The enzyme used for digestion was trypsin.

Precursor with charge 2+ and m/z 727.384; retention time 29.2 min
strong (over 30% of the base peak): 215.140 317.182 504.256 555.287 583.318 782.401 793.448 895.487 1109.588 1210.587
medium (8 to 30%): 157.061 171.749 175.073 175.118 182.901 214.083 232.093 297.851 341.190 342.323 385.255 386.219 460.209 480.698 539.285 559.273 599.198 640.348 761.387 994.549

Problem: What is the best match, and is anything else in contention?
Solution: SSGIDVIDKYQTK
Probability correct: 0.99
Runners-up: none

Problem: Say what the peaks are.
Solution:
b2-H2O: 157.061
b2: 175.073
b3-H2O: 214.083
b3: 232.093
b5: 460.209
y4: 539.285
y9^2: 555.287
b6: 559.273
y11^2: 640.348
y6: 782.401
y7: 895.487
y8: 994.549
y9: 1109.588